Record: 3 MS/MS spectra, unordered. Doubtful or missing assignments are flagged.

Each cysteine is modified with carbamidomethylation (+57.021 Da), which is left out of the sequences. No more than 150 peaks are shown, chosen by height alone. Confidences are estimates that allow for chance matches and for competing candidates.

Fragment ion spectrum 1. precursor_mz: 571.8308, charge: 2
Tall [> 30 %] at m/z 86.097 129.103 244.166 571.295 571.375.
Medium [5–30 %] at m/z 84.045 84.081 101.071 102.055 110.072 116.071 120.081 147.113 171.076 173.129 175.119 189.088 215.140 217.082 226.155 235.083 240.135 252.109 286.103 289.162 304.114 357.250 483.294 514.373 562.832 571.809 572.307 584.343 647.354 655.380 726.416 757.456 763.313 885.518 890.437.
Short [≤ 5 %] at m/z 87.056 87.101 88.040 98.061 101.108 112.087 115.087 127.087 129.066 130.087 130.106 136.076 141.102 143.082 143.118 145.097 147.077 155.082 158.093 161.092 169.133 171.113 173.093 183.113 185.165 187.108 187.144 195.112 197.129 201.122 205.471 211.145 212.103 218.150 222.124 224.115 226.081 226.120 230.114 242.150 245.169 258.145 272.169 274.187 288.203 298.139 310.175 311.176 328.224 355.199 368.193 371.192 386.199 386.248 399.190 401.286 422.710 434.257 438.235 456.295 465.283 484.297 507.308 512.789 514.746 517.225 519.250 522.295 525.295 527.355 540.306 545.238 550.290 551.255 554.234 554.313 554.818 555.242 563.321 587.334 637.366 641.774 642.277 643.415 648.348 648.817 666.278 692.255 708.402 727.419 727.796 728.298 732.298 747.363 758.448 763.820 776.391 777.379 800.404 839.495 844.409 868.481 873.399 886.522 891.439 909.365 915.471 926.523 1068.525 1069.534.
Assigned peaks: 84.045 imm. E-H2O; 84.081 imm. K-NH3; 86.097 imm. L/I; 87.056 imm. N; 87.101 imm. L/I+i; 101.071 imm. Q; 101.108 imm. K; 102.055 a1; 112.087 imm. R-NH3; 158.093 y1-NH3; 175.119 y1; 240.135 b2-H2O; 258.145 b2; 288.203 y2; 368.193 b3-H2O; 401.286 y3; 434.257 y7-H2O^2; 507.308 y8^2; 514.373 y4; 563.321 p-NH3^2; 643.415 y5; 757.456 y6; 868.481 y7-NH3; 885.518 y7; 886.522 y7+i
Ranked matches:
1. EKQNEIILR (secure)
Chemical formula: C49H87N15O16
Precursor mass error: +1.3 ppm
Matched intensity: 20%
Protein match: Schlafen family member 5 (SLFN5, Q08AF3)

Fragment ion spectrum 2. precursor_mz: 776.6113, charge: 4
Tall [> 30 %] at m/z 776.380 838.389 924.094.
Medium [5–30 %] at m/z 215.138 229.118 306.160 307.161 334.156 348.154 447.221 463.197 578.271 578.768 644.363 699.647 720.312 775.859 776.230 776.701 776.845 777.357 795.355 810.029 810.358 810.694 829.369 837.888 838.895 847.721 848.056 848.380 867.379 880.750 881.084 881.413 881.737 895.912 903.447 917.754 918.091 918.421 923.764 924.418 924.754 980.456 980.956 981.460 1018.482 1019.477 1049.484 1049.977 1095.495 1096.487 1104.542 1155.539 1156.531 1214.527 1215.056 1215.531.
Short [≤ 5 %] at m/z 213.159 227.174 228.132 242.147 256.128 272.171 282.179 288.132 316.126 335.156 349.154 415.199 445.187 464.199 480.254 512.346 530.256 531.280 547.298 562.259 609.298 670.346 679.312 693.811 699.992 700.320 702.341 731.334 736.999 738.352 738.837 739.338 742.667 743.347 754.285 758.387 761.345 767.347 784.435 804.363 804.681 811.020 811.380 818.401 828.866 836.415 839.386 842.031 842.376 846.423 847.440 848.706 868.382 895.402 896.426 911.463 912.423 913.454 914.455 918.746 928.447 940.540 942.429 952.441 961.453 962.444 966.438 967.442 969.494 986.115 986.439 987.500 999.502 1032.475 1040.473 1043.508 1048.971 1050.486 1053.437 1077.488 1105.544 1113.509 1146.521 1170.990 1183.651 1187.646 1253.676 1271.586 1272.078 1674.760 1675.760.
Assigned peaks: no assignments
Ranked matches: unidentified

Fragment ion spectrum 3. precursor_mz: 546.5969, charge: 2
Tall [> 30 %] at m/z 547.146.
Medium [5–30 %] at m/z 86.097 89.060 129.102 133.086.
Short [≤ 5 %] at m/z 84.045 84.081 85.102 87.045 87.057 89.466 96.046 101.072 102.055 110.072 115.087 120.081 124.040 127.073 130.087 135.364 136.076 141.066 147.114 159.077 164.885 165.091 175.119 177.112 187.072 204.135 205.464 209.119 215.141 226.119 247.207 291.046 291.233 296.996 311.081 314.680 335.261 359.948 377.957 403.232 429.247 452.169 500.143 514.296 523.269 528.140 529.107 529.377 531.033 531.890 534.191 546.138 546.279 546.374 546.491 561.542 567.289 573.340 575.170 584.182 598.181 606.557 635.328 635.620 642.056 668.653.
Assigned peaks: no assignments
Ranked matches: unknown

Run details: In terms of species, the sample is from Homo sapiens. Sample conditions: material: cells; extract: anti-Flag immunoprecipitation. Digestion protease: trypsin. Acquired on Q Exactive HF with HCD.